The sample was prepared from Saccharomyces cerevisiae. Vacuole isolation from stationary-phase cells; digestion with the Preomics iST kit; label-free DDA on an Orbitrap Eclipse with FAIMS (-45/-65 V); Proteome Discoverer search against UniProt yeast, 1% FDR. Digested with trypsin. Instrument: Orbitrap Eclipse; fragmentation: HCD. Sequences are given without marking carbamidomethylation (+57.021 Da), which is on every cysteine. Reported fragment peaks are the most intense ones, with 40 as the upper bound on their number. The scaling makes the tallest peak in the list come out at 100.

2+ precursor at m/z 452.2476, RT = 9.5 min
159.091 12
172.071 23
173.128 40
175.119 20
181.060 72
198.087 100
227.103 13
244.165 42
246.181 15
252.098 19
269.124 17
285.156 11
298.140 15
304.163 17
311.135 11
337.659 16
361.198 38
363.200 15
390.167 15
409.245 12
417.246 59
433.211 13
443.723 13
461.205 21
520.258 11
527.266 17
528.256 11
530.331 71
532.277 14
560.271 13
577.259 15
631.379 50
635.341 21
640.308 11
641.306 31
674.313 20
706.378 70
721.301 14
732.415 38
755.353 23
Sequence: GNTTLGNVK (0.99)
Error: -1.7 ppm
Backbone bonds with an ion: 5 of 8
Taxon: Saccharomyces cerevisiae
Measured neutral mass: 902.481 Da
Termini: one end was not made by the enzyme
Order taken from the database: G1-N2, G6-N7, V8-K9
Fragment annotation:
159.091 12 n/a
172.071 23 b2
173.128 40 n/a
175.119 20 n/a
181.060 72 n/a
198.087 100 n/a
227.103 13 n/a
244.165 42 n/a
246.181 15 y2
252.098 19 n/a
269.124 17 n/a
285.156 11 internal LGN
298.140 15 n/a
304.163 17 n/a
311.135 11 n/a
337.659 16 n/a
361.198 38 n/a
363.200 15 n/a
390.167 15 n/a
409.245 12 n/a
417.246 59 y4
433.211 13 n/a
443.723 13 n/a
461.205 21 n/a
520.258 11 n/a
527.266 17 n/a
528.256 11 n/a
530.331 71 y5
532.277 14 n/a
560.271 13 n/a
577.259 15 n/a
631.379 50 y6
635.341 21 n/a
640.308 11 b7-H2O
641.306 31 n/a
674.313 20 n/a
706.378 70 n/a
721.301 14 n/a
732.415 38 n/a
755.353 23 n/a